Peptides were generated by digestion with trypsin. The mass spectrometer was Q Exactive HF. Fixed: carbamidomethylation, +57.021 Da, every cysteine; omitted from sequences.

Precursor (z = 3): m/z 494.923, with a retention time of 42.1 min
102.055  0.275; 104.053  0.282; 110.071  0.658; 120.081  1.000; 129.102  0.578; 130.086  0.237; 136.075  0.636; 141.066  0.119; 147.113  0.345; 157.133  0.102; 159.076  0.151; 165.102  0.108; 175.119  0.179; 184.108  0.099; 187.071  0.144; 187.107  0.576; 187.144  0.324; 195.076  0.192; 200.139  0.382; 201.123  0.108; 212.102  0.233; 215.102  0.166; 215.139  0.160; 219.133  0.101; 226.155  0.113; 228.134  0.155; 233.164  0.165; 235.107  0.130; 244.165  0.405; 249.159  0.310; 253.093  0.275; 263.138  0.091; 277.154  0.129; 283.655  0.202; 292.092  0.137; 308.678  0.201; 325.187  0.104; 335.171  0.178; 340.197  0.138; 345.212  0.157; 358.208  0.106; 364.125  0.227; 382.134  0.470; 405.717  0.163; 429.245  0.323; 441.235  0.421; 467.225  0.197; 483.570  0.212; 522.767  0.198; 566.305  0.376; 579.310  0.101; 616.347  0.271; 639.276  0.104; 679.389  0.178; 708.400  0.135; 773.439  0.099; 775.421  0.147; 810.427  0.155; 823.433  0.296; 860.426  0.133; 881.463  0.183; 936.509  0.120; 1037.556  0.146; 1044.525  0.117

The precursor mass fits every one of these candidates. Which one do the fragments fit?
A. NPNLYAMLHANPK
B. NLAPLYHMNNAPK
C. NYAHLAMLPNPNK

Answer: A
Matched ions (b and y): 16 for A, 4 for B and 2 for C.

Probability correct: 99%
Peak labels: imm(M) = 104.053; imm(H) = 110.071; y1-H2O = 129.102; y1-NH3 = 130.086; imm(Y) = 136.075; y1 = 147.113; a2 = 184.108; b2-NH3 = 195.076; b2 = 212.102; y2-H2O = 226.155; y2 = 244.165; y5(2+) = 283.655; int PNL = 325.187; y6(2+) = 340.197; y3 = 358.208; y7(2+) = 405.717; y4 = 429.245; y8(2+) = 441.235; y9(2+) = 522.767; y5 = 566.305; y10(2+) = 579.310; y6 = 679.389; y7 = 810.427; y8 = 881.463; y9 = 1044.525